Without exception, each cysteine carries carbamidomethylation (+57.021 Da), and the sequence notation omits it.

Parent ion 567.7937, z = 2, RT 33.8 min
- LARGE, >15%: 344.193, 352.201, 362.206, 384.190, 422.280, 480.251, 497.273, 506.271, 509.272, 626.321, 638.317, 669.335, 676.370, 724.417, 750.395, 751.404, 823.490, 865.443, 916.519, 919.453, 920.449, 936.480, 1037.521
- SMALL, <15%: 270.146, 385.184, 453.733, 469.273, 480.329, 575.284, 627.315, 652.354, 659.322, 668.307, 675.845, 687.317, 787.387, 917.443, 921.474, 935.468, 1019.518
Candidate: PTANLEFQSK (confident, 99%)
Mass error: +1.0 ppm; Cleavages seen: 7 of 9
Explained peaks: b3 (270.15), y3-18 (344.19), y3 (362.21), b4 (384.19), b5-17 (480.25), b5 (497.27), y4 (509.27), b6 (626.32), y5 (638.32), y6 (751.40), y7 (865.44), y8-17 (919.45), y8-17 M+1 (920.45), y8 (936.48), y9-18 (1019.52), y9 (1037.52)

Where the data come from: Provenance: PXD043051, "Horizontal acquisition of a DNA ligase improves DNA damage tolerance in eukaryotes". Derived from Adineta vaga. The sample: material: whole animal soluble protein extract. Digestion was done with trypsin. Mass spectrometer used: timsTOF Pro.